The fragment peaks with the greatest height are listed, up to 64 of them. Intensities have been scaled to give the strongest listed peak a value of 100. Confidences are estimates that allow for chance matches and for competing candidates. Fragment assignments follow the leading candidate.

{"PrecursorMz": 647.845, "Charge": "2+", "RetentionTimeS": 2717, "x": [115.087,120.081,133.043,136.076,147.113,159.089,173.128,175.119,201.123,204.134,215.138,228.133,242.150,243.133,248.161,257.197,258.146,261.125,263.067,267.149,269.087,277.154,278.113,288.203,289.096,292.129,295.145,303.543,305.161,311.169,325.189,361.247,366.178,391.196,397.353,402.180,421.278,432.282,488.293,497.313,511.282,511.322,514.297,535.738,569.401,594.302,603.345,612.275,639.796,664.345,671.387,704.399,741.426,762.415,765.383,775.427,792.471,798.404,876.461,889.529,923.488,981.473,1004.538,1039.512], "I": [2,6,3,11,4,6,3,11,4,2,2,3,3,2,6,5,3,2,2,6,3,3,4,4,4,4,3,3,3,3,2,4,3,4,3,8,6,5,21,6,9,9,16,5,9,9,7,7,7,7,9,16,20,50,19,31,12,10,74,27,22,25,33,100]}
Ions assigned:
| m/z | ion |
|---|---|
| 115.087 | a2 |
| 133.043 | Imm-C(cam) |
| 136.076 | Imm-Y |
| 147.113 | y1 |
| 248.161 | y2 |
| 289.096 | internal GC(+57.02)A |
| 361.247 | y3 |
| 391.196 | internal LYN |
| 402.180 | internal LGC(+57.02)A |
| 432.282 | y4 |
| 762.415 | y7 |
| 876.461 | y8 |
Possible peptides: {"AALYNLGC(+57.02)ALTK": 0.99}
Formula: C57H95N15O17S; Calculated mass: 1293.6751 Da; Intensity explained: 24%; Cleavages seen: 6 of 11; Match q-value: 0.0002; Protein's organism: Chlamydomonas reinhardtii; Order taken from the database: A1-Y4, L6-C8

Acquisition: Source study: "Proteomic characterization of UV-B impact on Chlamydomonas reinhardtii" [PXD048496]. Sampled organism(s): Chlamydomonas reinhardtii. Recorded for this sample: material: cells, membrane-enriched pellet; treatment: control (UV-B blocked); time: 16 h; medium: High Salt Medium. Digestion was done with trypsin. Spectrometer: Q Exactive HF.